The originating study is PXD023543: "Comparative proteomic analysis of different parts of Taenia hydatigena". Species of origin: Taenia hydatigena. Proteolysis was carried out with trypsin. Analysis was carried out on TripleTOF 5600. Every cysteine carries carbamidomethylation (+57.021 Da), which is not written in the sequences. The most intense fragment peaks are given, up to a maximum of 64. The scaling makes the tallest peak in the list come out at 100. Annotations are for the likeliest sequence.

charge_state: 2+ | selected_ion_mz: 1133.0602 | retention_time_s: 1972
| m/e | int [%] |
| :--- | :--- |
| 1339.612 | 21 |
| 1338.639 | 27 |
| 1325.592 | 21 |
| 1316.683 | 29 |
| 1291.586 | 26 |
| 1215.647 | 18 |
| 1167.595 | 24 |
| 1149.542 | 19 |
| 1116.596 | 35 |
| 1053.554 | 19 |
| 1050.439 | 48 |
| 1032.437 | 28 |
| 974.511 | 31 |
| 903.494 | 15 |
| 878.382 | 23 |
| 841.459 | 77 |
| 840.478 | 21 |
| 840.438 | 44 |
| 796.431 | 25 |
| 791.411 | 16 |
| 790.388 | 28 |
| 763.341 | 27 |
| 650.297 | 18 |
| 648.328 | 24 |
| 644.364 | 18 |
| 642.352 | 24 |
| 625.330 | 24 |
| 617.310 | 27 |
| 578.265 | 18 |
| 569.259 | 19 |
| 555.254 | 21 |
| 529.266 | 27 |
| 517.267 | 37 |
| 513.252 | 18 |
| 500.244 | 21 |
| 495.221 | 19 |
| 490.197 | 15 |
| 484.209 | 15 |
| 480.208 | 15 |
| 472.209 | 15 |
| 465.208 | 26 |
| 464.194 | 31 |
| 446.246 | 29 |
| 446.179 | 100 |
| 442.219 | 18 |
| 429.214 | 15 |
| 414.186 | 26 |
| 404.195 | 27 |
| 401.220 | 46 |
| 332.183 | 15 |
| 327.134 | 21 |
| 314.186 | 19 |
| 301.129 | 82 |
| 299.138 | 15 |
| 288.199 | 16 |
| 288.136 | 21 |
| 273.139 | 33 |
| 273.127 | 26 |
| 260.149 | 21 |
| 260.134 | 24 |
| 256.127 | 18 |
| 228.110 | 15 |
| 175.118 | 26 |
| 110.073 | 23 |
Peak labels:
110.073 imm. H
273.139 a2
301.129 b2
429.214 y4-NH3
446.179 b3-H2O
464.194 b3
500.244 y5-NH3
517.267 y5
763.341 b6
878.382 b7
903.494 y9
974.511 y10
1032.437 b9-H2O
1050.439 b9
1116.596 y12
1149.542 b10
1215.647 y13
1291.586 b12
First choice: HYYLADDATVAAAISSVANQGK
Match confidence: 90%
PTMs: none; Calculated mass: 2264.1073 Da; Precursor error: -0.7 ppm; Cleavages seen: 9 of 21; Neutral mass: 2264.106 Da